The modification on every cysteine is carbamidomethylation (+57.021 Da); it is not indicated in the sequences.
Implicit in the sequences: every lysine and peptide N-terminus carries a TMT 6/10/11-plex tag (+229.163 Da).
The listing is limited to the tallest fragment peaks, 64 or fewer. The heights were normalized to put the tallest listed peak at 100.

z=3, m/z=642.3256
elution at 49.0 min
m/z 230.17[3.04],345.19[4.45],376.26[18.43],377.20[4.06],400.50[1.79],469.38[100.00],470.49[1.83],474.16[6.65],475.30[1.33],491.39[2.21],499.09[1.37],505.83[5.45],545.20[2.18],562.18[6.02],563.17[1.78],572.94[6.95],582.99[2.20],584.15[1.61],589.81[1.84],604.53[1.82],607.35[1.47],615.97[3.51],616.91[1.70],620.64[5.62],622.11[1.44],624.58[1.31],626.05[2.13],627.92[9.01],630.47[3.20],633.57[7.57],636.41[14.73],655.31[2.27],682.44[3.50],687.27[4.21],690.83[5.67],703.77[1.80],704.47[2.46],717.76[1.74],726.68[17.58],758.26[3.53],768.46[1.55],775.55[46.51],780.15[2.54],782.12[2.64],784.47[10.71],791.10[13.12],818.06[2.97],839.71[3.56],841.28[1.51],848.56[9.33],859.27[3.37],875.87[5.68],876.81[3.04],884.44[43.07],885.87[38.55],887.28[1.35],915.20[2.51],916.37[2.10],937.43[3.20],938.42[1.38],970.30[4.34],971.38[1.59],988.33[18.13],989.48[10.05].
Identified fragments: nothing assigned
Peptide candidates: no peptide assigned

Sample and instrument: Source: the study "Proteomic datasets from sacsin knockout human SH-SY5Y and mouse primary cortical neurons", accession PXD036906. Sample origin: Mus musculus. Proteolysis was carried out with trypsin. Ions fragmented via CID. Fragments were measured at unit resolution, so match them within 0.5 m/z.